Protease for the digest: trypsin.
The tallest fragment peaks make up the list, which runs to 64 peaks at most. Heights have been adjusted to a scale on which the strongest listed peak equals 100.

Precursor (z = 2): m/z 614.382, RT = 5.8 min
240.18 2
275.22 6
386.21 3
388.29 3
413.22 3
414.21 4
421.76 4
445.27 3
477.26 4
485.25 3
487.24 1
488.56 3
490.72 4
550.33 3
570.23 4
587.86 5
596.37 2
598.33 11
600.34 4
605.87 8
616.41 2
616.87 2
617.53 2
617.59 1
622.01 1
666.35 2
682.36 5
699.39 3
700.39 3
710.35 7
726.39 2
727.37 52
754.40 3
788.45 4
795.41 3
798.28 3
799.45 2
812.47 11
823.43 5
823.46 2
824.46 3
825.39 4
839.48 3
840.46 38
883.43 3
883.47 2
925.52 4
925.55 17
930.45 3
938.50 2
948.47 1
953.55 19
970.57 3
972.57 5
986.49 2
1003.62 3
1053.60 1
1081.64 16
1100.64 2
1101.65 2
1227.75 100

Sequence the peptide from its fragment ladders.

The 2+ precursor ion, m/z 614.382, has neutral mass 1226.749 Da.

b ladder, starting at 1.007 for a proton, read from the N-terminus:
b? 414.21: +413.20 = an open gap
b? 485.25: +71.04 = A
b? 598.33: +113.08 = L/I
b? 727.37: +129.04 = E
b? 840.46: +113.09 = L/I
b? 953.55: +113.09 = L/I
b? 1081.64: +128.09 = K
Last b ion to whole peptide (MH+, less water): 128.11 = K

That gives <413.20>ALELLKK; these steps do not settle the rest. L = Leu or Ile.

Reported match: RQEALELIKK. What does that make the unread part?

413.20 Da is RQE, whose residues add up to 413.202.
Its calculated mass is 1226.735 Da, and the precursor gives 1226.749.

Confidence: 99%
Fragment assignments:
388.29,y3
414.21,b3
485.25,b4
598.33,b5
727.37,b6
840.46,b7
953.55,b8
1081.64,b9
710.35,b6-NH3
823.43,b7-NH3
386.21,a3
812.47,a7
925.55,a8
605.87,precursor-NH3^2
1227.75,precursor